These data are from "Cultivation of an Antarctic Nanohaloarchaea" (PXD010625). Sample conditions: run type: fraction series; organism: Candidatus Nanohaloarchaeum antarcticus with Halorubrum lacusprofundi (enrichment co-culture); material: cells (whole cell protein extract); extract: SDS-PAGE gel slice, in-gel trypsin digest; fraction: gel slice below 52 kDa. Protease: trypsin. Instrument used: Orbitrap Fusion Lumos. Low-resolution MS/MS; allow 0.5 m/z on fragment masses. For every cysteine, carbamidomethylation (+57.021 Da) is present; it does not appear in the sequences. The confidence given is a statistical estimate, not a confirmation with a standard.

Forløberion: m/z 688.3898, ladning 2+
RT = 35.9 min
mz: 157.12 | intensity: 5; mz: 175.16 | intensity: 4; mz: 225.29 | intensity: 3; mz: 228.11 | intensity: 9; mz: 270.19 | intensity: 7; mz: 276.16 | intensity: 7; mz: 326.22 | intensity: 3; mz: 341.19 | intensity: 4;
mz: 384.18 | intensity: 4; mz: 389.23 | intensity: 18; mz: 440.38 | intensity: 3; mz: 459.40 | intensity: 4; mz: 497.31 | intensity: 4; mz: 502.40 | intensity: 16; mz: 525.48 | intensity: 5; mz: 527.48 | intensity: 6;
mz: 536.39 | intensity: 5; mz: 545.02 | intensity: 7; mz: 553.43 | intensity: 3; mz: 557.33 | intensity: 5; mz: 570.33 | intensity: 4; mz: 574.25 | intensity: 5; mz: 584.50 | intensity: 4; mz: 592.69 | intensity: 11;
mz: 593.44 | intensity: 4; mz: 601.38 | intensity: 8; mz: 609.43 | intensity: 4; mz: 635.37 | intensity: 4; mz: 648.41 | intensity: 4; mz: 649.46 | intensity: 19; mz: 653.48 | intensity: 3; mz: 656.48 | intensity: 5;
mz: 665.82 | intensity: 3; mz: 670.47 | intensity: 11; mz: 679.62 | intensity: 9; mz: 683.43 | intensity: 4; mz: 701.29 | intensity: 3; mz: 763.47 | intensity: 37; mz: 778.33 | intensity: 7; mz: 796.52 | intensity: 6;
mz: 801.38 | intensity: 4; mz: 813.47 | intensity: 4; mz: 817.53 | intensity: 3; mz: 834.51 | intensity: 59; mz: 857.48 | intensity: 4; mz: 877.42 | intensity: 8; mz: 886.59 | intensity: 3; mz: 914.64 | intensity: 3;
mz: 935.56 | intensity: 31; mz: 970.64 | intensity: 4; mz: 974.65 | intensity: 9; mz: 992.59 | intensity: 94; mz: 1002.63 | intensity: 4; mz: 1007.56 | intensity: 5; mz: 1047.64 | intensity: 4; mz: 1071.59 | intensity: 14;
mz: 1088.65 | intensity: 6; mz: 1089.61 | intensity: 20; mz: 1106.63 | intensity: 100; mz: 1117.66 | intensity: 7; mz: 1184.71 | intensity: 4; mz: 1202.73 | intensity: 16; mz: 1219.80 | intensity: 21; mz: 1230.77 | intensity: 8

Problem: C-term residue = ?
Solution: Arginine (R).

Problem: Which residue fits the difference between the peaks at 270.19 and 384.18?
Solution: The spacing of 113.99 matches asparagine (N), whose residue mass is 114.04.

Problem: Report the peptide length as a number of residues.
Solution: Its length is 13 residues.

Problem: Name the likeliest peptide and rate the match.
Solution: GVLNGTANFILTR [99%]

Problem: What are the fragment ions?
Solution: 175.16 [y1], 270.19 [b3], 276.16 [y2], 384.18 [b4], 389.23 [y3], 502.40 [y4], 649.46 [y5], 679.62 [precursor-H2O 2+], 763.47 [y6], 817.53 [y7-NH3], 834.51 [y7], 857.48 [b9-NH3], 935.56 [y8], 974.65 [y9-H2O], 992.59 [y9], 1088.65 [y10-H2O], 1089.61 [y10-NH3], 1106.63 [y10], 1184.71 [b12-NH3], 1202.73 [y11-NH3], 1219.80 [y11]